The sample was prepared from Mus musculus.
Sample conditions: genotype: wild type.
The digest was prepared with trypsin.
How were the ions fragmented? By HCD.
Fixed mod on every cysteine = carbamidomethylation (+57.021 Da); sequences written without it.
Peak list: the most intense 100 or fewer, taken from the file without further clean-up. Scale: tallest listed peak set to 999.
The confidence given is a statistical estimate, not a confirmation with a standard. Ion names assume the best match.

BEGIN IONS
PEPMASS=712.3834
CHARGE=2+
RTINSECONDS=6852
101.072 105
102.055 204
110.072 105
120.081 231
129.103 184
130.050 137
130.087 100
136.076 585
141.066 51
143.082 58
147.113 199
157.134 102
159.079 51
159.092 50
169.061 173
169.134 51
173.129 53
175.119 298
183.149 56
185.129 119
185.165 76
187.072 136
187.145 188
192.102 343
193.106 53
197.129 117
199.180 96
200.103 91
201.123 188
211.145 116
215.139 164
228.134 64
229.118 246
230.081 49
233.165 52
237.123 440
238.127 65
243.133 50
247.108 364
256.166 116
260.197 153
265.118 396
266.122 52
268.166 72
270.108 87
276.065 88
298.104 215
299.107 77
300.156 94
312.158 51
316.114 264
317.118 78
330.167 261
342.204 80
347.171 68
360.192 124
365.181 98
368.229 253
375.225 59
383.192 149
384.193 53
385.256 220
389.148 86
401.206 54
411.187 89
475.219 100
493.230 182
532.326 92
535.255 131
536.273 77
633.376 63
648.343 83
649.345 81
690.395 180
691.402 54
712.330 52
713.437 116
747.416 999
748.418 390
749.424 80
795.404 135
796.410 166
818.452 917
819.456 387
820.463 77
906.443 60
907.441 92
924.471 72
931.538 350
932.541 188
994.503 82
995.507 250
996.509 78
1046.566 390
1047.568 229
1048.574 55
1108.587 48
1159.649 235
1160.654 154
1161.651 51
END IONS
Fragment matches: 175.119 -> y1 | 385.256 -> y3 | 532.326 -> y4 | 633.376 -> y5 | 690.395 -> y6 | 747.416 -> y7 | 818.452 -> y8 | 931.538 -> y9 | 1046.566 -> y10 | 1159.649 -> y11 | 265.118 -> b2 | 493.230 -> b4 | 368.229 -> y3-NH3 | 247.108 -> b2-H2O | 360.192 -> b3-H2O | 475.219 -> b4-H2O | 237.123 -> a2 | 157.134 -> int(LA-CO) | 183.149 -> int(PL-CO) | 185.129 -> int(LA) | 187.145 -> int(TL-CO) | 197.129 -> int(TL-H2O) | 201.123 -> int(LD-CO) | 211.145 -> int(PL) | 215.139 -> int(TL) | 229.118 -> int(LD) | 300.156 -> int(DLA) | 312.158 -> int(TLD-H2O) | 330.167 -> int(TLD) | 342.204 -> int(LDL) | 120.081 -> immonium F | 136.076 -> immonium Y | 238.127 -> a2 iso1 | 266.122 -> b2 iso1 | 691.402 -> y6 iso1 | 748.418 -> y7 iso1 | 749.424 -> y7 iso2 | 819.456 -> y8 iso1 | 820.463 -> y8 iso2 | 932.541 -> y9 iso1 | 1047.568 -> y10 iso1 | 1048.574 -> y10 iso2 | 1160.654 -> y11 iso1 | 1161.651 -> y11 iso2
Candidate sequences:
- YTLDLAGGTFPLR [99%]
Modifications: none | Error: +1.1 ppm | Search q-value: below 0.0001 | Organism: Mus musculus | Order not shown by the fragments: Y1-T2, P11-L12
Probable second peptide in the scan: EGEIAQFLCDIK/2 at m/z 711.85, with 147.113 -> y1 | 187.072 -> b2 | 260.197 -> y2 | 316.114 -> b3 | 375.225 -> y3 | 535.255 -> y4 | 648.343 -> y5 | 795.404 -> y6 | 994.503 -> y8